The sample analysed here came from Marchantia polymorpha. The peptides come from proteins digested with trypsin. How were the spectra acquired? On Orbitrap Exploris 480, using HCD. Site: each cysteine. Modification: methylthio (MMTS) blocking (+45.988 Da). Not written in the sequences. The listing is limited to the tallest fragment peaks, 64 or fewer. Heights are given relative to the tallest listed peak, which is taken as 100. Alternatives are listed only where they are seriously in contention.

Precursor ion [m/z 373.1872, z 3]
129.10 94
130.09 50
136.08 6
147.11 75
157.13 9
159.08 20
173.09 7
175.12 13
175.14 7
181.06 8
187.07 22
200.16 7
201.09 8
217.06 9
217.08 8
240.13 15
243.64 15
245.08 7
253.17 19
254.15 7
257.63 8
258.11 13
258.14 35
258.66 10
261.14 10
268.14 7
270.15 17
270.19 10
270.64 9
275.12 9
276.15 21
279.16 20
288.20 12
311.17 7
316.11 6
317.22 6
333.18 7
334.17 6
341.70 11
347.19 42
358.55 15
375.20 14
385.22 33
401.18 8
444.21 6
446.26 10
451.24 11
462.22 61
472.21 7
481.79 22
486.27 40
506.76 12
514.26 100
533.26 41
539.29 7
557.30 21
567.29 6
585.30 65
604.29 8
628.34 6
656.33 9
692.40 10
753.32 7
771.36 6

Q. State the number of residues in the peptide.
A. It contains 10 residues.

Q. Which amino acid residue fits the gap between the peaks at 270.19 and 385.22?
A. Here the gap is 115.03, a match for aspartate (D) with its residue mass of 115.03.

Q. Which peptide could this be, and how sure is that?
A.
  LRDEAADAEK (prob. 0.99)

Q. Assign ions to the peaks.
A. b4 (514.26) | y1-H2O (129.10) | y1 (147.11) | b5 (585.30) | y4 (462.22) | y1-NH3 (130.09) | y3 (347.19) | y5 (533.26) | a4 (486.27) | y2-H2O (258.14) | b3 (385.22) | int. AD (187.07) | y2 (276.15) | a5 (557.30) | int. AD-CO (159.08) | b2-NH3 (253.17) | int. AAD (258.11) | b2 (270.19) | b6 (656.33) | int. EA (201.09) | y6 (604.29) | b4^2 (257.63) | int. RDE (401.18) | int. DE-CO (217.08) | int. EA-CO (173.09) | int. DE (245.08) | int. RDEA (472.21) | b7 (771.36) | int. DEA (316.11) | y4-H2O (444.21) | a6 (628.34)

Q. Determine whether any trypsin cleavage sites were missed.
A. 1 skipped, after R2.

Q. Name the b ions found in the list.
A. b2, b3, b4, b5, b6 and b7.

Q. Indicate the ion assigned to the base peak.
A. m/z 514.26, ion b4, the first 4 residues (LRDE), charge 1+.

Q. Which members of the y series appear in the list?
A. y1, y2, y3, y4, y5 and y6.